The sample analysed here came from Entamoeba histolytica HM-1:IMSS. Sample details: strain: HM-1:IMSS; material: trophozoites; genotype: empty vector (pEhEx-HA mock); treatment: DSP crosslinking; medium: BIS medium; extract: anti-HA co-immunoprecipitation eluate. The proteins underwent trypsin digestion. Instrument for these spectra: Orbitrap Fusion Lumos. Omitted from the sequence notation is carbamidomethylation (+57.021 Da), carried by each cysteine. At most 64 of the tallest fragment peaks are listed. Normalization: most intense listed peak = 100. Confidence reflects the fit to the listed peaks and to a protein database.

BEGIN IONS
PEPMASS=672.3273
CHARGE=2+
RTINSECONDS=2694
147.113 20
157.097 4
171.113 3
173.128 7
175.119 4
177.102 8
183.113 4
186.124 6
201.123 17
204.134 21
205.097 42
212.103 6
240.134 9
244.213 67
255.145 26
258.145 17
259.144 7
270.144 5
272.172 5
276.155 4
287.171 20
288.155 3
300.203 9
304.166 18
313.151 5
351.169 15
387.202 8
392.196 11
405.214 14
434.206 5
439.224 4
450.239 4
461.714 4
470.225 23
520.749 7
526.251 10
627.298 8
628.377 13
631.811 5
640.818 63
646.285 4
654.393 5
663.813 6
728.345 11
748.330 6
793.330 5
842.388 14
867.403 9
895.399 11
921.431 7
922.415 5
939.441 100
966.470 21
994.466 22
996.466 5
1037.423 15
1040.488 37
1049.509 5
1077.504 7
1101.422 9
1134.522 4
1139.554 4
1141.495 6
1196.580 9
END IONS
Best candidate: FGVTPNTTSYEK, probability 99%
Modified residues: none; Monoisotopic mass: 1342.6405 Da; Precursor mass error: -0.3 ppm; Matched intensity: 49%; Cleavages seen: 10 of 11; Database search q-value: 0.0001; From protein: Eukaryotic translation initiation factor 4E, putative (EHI_013220, C4LX88); Location: 76-87
Peak identities: y1 147.11, int. GV 157.10, int. VT-CO 173.13, a2 177.10, int. VT-H2O 183.11, int. VT 201.12, b2 205.10, int. PN 212.10, y2-H2O 258.15, y2 276.16, b3 304.17, int. TPN 313.15, b4-H2O 387.20, b4 405.21, y8-NH3²⁺ 461.71, y8²⁺ 470.23, y9²⁺ 520.75, y4 526.25, y5 627.30, parent-NH3²⁺ 663.81, y6 728.35, y7 842.39, y8-H2O 921.43, y8-NH3 922.42, y8 939.44, y9 1040.49, y10 1139.55, y11 1196.58